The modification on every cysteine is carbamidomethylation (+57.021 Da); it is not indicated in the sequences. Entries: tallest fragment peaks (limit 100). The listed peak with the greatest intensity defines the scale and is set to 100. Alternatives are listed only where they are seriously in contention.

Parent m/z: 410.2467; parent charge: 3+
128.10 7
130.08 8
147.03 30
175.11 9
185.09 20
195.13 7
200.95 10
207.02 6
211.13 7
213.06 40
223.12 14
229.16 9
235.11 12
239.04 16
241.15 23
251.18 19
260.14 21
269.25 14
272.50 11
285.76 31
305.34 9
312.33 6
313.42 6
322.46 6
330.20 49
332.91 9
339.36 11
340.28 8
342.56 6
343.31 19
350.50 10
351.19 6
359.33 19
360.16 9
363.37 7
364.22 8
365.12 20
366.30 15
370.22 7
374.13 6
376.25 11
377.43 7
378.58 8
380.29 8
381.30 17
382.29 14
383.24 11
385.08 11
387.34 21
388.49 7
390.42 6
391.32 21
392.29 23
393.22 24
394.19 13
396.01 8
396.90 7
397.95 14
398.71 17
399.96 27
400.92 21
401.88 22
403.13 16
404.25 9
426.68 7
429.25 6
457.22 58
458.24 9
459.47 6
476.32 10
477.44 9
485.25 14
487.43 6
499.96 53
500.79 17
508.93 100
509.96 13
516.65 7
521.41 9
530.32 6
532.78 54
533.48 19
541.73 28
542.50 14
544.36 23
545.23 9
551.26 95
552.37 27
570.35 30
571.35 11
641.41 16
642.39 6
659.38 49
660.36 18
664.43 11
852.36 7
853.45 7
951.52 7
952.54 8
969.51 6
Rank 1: LVPFLDGQVIK (99%)
PTMs: none; Molecular formula: C59H97N13O15; Theoretical neutral mass: 1227.7227 Da; Explained intensity: 44%; Backbone bonds with an ion: 7 of 10; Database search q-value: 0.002; Neutral mass: 1227.718 Da; Order not fixed by the main ion series: L1-V2, P3-F4, G7-Q8
Interpreted peaks:
130.08 → y1-NH3
147.03 → y1
185.09 → a2
195.13 → b2-H2O
213.06 → b2
260.14 → y2
285.76 → b5++
330.20 → y6++
343.31 → b6++
359.33 → y3
426.68 → b8-H2O++
429.25 → a4
457.22 → b4
458.24 → b4 isotope
485.25 → b9++
499.96 → y9-H2O++
508.93 → y9++
532.78 → b10-H2O++
541.73 → b10++
544.36 → y5
545.23 → y5 isotope
570.35 → b5
571.35 → b5 isotope
659.38 → y6
660.36 → y6 isotope
951.52 → b9-H2O
969.51 → b9

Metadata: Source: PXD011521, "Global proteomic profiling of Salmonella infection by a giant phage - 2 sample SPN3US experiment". Proteolytic enzyme: trypsin. The data come from LTQ Orbitrap Velos. MS2 resolution: low (0.5 m/z tolerance).